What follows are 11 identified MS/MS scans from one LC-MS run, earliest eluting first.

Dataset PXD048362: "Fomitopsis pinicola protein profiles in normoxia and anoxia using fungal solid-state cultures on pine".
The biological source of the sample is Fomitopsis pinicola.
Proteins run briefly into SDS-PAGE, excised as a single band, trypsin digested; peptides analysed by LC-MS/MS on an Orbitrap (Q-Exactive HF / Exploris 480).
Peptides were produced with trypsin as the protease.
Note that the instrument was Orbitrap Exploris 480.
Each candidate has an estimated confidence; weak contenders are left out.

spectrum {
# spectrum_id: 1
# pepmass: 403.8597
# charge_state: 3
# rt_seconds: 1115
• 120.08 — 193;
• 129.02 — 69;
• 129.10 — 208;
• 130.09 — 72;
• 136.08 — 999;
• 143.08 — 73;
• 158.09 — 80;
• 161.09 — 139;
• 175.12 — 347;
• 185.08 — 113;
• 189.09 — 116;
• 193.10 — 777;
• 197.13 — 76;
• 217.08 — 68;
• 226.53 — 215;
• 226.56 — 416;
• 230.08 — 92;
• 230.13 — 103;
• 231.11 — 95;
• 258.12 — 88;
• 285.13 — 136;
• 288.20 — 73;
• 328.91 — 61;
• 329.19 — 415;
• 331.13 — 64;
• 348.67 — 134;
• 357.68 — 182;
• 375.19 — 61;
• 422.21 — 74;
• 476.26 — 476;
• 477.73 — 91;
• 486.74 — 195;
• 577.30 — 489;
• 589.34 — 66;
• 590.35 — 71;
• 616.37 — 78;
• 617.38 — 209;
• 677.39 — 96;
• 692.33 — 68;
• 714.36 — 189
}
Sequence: GYQFHTTAER (90%)
Peak assignments: imm. F (120.08), imm. Y (136.08), y1-NH3 (158.09), y1 (175.12), a2 (193.10), int(FH) (285.13), y6-H2O(2+) (348.67), y6(2+) (357.68), y3 (375.19), y7-H2O(2+) (422.21), y8-NH3(2+) (486.74), y5 (577.30), y6 (714.36)

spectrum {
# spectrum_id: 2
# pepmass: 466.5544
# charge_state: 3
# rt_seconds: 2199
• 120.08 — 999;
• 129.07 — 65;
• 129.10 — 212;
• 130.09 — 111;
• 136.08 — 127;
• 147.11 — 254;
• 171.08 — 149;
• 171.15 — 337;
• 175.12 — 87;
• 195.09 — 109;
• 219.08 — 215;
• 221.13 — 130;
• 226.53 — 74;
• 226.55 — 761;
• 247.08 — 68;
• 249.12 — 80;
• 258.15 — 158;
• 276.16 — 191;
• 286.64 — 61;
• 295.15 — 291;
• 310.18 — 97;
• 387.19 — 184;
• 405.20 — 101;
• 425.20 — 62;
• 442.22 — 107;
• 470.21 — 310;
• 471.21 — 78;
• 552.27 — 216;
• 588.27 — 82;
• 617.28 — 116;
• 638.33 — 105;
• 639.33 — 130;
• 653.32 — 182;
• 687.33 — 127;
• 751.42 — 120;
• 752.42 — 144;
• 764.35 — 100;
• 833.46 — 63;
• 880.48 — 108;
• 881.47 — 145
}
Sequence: FGHGAFQTFEEK (99%)
Peak assignments: imm. F (120.08), int(GA) (129.07), y1-H2O (129.10), y1-NH3 (130.09), y1 (147.11), int(GH) (195.09), int(TF-CO) (221.13), int(TF) (249.12), y2-H2O (258.15), y2 (276.16), y3-H2O (387.19), y3 (405.20), a5 (442.22), b5 (470.21), y4 (552.27), y10-H2O(2+) (588.27), b6 (617.28), y5 (653.32), y6-NH3 (764.35)

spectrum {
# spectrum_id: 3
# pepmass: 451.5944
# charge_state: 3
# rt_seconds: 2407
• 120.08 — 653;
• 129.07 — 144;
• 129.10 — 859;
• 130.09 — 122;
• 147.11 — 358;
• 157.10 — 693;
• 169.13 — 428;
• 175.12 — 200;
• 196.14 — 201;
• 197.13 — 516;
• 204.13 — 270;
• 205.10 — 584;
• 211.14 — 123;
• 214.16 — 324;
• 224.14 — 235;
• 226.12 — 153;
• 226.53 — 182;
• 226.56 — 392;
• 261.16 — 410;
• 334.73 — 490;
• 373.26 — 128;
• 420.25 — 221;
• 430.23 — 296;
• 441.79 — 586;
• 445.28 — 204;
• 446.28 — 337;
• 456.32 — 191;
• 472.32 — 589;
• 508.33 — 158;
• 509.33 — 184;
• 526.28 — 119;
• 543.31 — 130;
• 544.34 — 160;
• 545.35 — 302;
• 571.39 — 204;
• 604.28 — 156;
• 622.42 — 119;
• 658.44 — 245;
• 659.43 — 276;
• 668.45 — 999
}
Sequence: QHFLQATAPLVK (90%)
Peak assignments: imm. F (120.08), y1-H2O (129.10), y1-NH3 (130.09), y1 (147.11), y4 (456.32), b4 (526.28), y10(2+) (544.34)

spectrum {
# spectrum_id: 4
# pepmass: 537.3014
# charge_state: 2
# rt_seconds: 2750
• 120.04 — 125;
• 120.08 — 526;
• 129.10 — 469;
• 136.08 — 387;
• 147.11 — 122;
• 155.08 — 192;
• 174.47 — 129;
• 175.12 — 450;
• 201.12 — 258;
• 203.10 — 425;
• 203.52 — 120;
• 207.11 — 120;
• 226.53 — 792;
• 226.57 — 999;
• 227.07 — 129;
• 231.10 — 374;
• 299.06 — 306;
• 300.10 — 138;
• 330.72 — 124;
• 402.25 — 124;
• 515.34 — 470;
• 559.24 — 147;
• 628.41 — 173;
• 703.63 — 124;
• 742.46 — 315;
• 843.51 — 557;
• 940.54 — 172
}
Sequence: TETNLINLR (99%)
Peak assignments: y1 (175.12), a2 (203.10), b2 (231.10), y3 (402.25), y4 (515.34), y5 (628.41), y6 (742.46), y7 (843.51)

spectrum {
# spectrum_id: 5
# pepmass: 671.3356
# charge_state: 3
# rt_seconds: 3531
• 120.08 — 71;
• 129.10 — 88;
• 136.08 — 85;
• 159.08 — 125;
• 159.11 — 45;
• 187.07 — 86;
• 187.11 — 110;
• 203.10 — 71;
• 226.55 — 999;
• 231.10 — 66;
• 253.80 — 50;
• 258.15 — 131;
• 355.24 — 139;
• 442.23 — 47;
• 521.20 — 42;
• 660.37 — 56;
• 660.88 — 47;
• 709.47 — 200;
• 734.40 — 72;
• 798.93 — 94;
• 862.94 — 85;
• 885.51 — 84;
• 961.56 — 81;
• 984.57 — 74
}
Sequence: DATEEFNMLHDPKVIPR (90%)
Peak assignments: imm. F (120.08), a2 (159.08), b2 (187.07), y6(2+) (355.24), y11(2+) (660.37), y6 (709.47), y14(2+) (862.94), y8 (961.56)

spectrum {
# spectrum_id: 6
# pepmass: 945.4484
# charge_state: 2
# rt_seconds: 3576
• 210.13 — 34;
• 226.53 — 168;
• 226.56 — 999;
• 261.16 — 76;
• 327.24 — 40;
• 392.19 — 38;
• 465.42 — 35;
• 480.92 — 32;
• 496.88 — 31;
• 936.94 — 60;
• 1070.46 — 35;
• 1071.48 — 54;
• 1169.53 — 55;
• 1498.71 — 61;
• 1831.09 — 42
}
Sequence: (+42.01)-TSRPLNDDEVLSEMNK (90%)
Peak assignments: y2 (261.16), y3 (392.19), precursor-NH3(2+) (936.94), b9 (1070.46), b10 (1169.53), b13 (1498.71)

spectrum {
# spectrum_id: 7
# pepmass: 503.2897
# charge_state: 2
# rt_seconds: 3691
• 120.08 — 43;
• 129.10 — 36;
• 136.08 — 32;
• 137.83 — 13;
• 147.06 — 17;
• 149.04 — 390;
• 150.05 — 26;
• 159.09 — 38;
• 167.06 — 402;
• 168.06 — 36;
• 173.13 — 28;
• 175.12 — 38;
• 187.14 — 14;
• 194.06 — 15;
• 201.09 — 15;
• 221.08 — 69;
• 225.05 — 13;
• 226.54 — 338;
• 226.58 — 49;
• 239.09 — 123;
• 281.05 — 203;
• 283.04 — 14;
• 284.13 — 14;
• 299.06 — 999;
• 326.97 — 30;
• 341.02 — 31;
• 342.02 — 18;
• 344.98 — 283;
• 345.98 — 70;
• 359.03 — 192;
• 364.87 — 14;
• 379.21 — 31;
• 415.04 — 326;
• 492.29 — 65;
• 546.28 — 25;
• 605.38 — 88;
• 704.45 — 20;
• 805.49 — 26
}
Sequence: EATVILFGR (90%)
Peak assignments: imm. F (120.08), y1 (175.12), b2 (201.09), b3-H2O (284.13), y3 (379.21), y4 (492.29), y5 (605.38), y6 (704.45), y7 (805.49)

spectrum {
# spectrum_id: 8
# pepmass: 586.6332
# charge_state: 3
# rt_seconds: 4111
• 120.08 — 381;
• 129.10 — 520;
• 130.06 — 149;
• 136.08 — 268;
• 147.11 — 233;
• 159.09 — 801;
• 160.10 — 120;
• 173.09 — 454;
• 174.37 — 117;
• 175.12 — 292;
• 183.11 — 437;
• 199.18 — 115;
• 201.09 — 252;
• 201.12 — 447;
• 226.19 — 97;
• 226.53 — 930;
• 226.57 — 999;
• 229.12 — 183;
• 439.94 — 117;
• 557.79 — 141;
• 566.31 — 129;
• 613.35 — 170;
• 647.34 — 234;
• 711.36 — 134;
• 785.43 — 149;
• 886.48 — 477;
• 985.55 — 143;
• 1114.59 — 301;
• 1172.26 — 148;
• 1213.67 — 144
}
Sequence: AEWSAVEVTTAFYKR (99%)
Peak assignments: imm. F (120.08), imm. Y (136.08), imm. W (159.09), imm. W M+1 (160.10), a2 (173.09), y1 (175.12), int(VT-H2O) (183.11), b2 (201.09), int(VT) (201.12), int(VE) (229.12), y9(2+) (557.79), y4 (613.35), y6 (785.43), y7 (886.48), y8 (985.55), y9 (1114.59), y10 (1213.67)

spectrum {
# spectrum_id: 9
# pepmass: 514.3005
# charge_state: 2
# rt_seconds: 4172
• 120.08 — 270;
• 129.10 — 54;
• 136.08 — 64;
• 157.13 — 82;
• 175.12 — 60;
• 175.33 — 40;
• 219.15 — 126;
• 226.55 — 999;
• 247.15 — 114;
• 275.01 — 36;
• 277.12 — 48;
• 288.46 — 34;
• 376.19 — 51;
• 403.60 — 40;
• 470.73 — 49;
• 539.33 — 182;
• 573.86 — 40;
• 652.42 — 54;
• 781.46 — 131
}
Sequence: VFEIPLGPR (99%)
Peak assignments: imm. F (120.08), y1 (175.12), a2 (219.15), b2 (247.15), b3 (376.19), y5 (539.33), y6 (652.42), y7 (781.46)

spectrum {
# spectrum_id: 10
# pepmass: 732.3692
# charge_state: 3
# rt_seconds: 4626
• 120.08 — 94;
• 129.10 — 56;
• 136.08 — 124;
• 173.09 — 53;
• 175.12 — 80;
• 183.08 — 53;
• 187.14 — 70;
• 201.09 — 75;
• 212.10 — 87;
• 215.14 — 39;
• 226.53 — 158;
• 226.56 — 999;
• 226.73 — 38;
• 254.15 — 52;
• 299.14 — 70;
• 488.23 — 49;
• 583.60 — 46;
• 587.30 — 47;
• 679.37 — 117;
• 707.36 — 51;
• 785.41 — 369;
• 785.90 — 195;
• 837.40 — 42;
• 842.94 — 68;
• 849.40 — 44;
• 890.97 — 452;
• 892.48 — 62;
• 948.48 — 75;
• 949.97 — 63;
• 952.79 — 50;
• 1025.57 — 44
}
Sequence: EAVDPNPDAITEDAAREILR (90%)
Peak assignments: a2 (173.09), y1 (175.12), b2-H2O (183.08), b2 (201.09), y12(2+) (679.37), y14(2+) (785.41), y16(2+) (890.97), y17(2+) (948.48)

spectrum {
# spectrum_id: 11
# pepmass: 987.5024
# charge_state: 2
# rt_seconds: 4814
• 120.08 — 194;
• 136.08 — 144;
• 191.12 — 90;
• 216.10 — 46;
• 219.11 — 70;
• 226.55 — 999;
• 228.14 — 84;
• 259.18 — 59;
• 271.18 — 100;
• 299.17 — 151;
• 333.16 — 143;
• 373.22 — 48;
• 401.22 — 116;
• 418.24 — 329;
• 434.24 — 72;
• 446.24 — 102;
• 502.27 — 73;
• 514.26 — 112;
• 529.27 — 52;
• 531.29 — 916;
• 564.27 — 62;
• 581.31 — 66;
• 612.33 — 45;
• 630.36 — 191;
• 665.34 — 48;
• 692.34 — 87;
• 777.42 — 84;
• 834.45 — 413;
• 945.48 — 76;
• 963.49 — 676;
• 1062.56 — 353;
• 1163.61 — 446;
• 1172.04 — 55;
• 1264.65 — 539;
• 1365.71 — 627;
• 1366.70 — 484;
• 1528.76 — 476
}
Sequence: FAGGLYTTTVEGFVPTTGR (99%)
Peak assignments: imm. F (120.08), imm. Y (136.08), a2 (191.12), b2 (219.11), int(GGL) (228.14), int(AGGL) (299.17), b4 (333.16), int(GFVP) (401.22), a5 (418.24), y4 (434.24), b5 (446.24), y5-NH3 (514.26), y5 (531.29), y6 (630.36), b7-H2O (692.34), y7 (777.42), y8 (834.45), y9-H2O (945.48), y9 (963.49), y10 (1062.56), y11 (1163.61), y12 (1264.65), y13 (1365.71), y14 (1528.76)